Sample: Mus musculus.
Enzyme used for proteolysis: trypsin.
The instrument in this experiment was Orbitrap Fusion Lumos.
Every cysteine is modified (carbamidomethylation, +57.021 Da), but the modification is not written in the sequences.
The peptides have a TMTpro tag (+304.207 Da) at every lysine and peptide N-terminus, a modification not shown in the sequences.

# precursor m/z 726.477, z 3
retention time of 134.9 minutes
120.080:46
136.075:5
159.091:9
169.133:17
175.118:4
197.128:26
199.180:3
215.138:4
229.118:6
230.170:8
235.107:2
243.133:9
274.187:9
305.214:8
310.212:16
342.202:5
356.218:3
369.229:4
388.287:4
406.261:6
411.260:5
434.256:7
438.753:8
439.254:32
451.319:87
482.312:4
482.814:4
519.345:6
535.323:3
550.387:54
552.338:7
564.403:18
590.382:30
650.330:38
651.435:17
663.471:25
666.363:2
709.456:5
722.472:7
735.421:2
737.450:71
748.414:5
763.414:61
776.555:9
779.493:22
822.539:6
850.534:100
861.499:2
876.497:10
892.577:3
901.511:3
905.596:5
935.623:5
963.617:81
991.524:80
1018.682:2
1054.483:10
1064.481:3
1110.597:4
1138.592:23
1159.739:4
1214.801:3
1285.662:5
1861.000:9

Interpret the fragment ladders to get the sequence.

The precursor ion (m/z 726.477, charge 3+) has a neutral mass of 2176.409 Da.

y ladder, starting at 19.018 for water plus a proton, read from the C-terminus:
y1 451.319: +432.301 = K(+304.21)
y2 550.387: +99.068 = V
y3 663.471: +113.084 = L/I
y4 776.555: +113.084 = L/I
y5 905.596: +129.041 = E
y6 1018.682: +113.086 = L/I
y8 1214.801: +196.119 = a gap that may be P + V (this step gives no order)
From: last y ion; to: whole peptide (MH+); difference: 962.62 = an unassigned stretch

With a proton (1.007) as the starting point, the b ladder from the N-terminus reads:
b1 406.261: +405.254 = T with the terminal +304.21
b2 519.345: +113.084 = L/I
b3 590.382: +71.037 = A
b4 737.450: +147.068 = F
b5 850.534: +113.084 = L/I
b6 963.617: +113.083 = L/I
b8 1159.739: +196.122 = a gap that may be P + V (this step gives no order)

Result: TLAFLL<196.122>LELLVK, incomplete where a mass is shown. Any L could be I.

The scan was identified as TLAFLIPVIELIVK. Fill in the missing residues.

Gap 196.122 -> PV (196.121)
Whole peptide: calculated 2176.410 Da, measured 2176.409.

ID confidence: firm
Ions assigned:
- y1, 451.319
- y2, 550.387
- y3, 663.471
- y4, 776.555
- y5, 905.596
- y6, 1018.682
- y8, 1214.801
- b1, 406.261
- b2, 519.345
- b3, 590.382
- b4, 737.450
- b5, 850.534
- b6, 963.617
- b8, 1159.739
- a4, 709.456
- a5, 822.539
- a6, 935.623
- internal-PV-28, 169.133
- internal-PV, 197.128
- internal-IE-28, 215.138
- internal-IE, 243.133
- internal-IPV, 310.212
- internal-VIE, 342.202
- internal-IEL, 356.218
- internal-PVIE, 439.254
- internal-PVIEL, 552.338
- imm F, 120.080
- whole tag, 305.214
Likely also present: ESEIIDFFLGASLK (3+), giving y2 564.403, b3 650.330, y3 651.435, y4 722.472, b4 763.414, y5 779.493, b5 876.497, y6 892.577, b6 991.524, b7 1138.592, b8 1285.662